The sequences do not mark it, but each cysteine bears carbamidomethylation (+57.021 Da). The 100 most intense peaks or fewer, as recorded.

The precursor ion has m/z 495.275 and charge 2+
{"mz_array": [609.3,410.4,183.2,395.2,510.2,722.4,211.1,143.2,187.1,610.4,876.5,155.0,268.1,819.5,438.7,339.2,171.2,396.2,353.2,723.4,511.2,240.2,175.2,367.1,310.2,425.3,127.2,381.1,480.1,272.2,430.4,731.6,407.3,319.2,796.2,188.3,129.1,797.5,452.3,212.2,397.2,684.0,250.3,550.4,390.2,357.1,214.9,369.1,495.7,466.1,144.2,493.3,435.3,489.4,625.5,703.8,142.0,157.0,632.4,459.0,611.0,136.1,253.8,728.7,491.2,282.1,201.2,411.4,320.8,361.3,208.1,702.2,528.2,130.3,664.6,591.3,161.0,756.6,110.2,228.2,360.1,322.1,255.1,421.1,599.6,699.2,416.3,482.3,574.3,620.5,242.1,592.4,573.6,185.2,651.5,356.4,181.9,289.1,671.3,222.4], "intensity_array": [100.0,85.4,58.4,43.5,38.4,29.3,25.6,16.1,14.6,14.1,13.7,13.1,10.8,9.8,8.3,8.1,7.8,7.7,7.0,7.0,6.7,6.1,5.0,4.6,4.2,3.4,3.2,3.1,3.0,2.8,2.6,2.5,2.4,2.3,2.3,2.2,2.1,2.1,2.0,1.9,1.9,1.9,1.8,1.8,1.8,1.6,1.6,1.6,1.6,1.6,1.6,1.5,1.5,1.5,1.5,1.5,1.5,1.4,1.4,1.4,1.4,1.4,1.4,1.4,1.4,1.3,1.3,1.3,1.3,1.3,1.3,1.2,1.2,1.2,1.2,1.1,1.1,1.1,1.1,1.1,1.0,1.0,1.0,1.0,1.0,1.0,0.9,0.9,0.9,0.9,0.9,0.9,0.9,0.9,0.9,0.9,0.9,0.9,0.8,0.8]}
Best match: LGPIVDGYR
Match confidence: secure, 99%
Close rivals: n/a
Molecular formula: C45H72N12O13 | Calculated monoisotopic mass: 988.5342 Da | Bonds covered: 7 of 8 | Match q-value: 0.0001 | Neutral mass: 988.535 Da | Order taken from the database: G7-Y8
Fragment annotation: 143.2 [a2]; 171.2 [b2]; 175.2 [y1]; 240.2 [a3]; 268.1 [b3]; 381.1 [b4]; 395.2 [y3]; 396.2 [y3+i]; 410.4 [y7²⁺]; 438.7 [y8²⁺]; 452.3 [a5]; 510.2 [y4]; 511.2 [y4+i]; 609.3 [y5]; 610.4 [y5+i]; 722.4 [y6]; 723.4 [y6+i]; 819.5 [y7]; 876.5 [y8]

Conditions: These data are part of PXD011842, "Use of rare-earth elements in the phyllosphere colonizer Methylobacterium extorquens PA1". The sample was prepared from Methylorubrum extorquens PA1. Experimental condition: strain: PA1; material: bacterial cells. Proteolysis: trypsin. Which instrument and fragmentation? Orbitrap Fusion and HCD. Fragment masses are of low resolution, good to about 0.5 m/z.